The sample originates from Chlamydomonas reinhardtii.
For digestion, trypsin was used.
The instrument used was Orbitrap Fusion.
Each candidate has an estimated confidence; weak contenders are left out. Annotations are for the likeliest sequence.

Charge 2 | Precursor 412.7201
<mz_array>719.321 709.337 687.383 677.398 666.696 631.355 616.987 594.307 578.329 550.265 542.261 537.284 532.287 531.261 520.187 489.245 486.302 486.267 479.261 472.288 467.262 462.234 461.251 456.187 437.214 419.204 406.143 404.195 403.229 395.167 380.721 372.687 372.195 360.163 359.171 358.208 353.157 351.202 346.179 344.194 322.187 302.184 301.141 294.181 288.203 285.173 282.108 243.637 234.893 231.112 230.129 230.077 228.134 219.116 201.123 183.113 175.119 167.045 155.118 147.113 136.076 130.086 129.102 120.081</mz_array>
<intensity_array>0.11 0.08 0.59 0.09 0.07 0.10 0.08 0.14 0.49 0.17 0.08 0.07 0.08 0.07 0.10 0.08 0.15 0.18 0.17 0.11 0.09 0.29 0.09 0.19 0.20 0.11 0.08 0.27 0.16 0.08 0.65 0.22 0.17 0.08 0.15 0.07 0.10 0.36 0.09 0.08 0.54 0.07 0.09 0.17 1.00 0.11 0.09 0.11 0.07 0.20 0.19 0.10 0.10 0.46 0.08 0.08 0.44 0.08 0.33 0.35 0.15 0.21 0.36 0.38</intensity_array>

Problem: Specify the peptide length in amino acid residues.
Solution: A total of 7 residues.

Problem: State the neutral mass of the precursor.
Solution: 823.426 Da [(m/z − 1.00728) × 2].

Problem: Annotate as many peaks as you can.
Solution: 147.113 y1 +K; 294.181 y2 +F; 351.202 y3 +G; 479.261 y4 +Q; 578.329 y5 +V; 677.398 y6 +V; 346.179 b3 +M[Oxidation]VV; 531.261 b5 +QG; 129.102 y1-H2O; 130.086 y1-NH3; 461.251 y4-H2O; 462.234 y4-NH3; 183.113 b2-CH4SO; 467.262 b5-CH4SO; 219.116 a2; 380.721 parent-CH4SO²⁺; 120.081 immonium F

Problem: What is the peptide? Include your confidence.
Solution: M[Oxidation]VVQGFK
Estimated confidence: 99%

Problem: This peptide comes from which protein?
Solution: Obg-like ATPase 1 (CHLRE_02g083600v5, A8I882), residues 300 to 306.

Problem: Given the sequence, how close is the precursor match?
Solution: The error is -0.7 ppm, given a calculated m/z of 412.7204.

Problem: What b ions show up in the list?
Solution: b3 and b5.

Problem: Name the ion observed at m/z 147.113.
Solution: Ion y1 is the peak at m/z 147.113: the last residue (K), charge 1+.